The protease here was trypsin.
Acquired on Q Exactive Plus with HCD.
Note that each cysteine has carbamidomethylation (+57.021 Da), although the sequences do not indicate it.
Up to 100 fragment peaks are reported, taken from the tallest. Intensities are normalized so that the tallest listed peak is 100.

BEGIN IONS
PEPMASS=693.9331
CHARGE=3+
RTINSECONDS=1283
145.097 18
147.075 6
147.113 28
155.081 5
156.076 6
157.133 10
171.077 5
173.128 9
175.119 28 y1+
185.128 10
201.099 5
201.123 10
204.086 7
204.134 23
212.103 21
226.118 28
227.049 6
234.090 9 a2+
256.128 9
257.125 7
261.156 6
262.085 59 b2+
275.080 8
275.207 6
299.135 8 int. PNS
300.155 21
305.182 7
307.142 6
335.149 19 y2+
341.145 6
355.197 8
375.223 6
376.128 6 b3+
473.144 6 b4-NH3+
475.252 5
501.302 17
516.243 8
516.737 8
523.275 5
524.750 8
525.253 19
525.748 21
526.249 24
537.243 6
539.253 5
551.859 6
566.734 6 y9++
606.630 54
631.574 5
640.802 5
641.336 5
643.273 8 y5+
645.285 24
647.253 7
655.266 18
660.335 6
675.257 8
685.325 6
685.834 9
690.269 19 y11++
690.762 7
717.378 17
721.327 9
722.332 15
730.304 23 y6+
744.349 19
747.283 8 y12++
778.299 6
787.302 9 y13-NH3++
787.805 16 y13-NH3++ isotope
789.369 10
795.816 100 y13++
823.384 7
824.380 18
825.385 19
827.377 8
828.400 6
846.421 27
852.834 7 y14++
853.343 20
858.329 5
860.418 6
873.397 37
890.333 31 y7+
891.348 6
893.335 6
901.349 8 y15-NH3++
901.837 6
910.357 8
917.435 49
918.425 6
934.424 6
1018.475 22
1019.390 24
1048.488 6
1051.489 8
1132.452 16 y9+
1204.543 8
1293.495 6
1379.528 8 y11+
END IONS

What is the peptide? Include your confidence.
1. TCNNPNSCLECSGNHCR | 99%

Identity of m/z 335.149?
The annotation at m/z 335.149 is y2+, which stands for the last 2 residues (CR), charge 1+.

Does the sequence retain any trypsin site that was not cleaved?
The peptide contains none.

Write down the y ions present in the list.
y1, y2, y5, y6, y7, y9, y11, y12, y13 and y14.